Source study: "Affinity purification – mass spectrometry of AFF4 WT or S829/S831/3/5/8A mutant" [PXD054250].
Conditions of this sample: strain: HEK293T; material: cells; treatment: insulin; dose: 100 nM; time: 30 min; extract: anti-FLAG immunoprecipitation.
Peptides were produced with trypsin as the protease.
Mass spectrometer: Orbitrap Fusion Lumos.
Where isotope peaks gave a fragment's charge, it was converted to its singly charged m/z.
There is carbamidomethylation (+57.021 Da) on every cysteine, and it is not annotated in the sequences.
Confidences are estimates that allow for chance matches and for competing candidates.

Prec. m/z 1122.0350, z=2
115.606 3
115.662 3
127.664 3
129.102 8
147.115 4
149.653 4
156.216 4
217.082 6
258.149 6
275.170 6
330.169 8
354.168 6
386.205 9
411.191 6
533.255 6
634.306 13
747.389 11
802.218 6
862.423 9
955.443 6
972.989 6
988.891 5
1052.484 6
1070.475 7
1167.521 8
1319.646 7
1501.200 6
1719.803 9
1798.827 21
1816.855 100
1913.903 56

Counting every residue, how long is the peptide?
Length: 20 residues.

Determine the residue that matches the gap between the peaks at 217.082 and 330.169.
The peaks are 113.087 apart, matching leucine or isoleucine (L/I) with residue mass 113.084.

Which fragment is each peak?
147.12 is y_1+; 275.17 is y_2+; 533.26 is y_4+; 634.31 is y_5+; 747.39 is y_6+; 862.42 is y_7+; 1319.65 is y_11+; 1719.80 is y_15+; 1816.86 is y_16+; 1913.90 is y_17+; 217.08 is b_2+; 330.17 is b_3+; 129.10 is y_1-H2O+; 258.15 is y_2-NH3+; 386.21 is y_3-H2O+; 1798.83 is y_16-H2O+

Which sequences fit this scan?
TDLPPPSSESEQIDLTEEQK
ID confidence: confident, 99%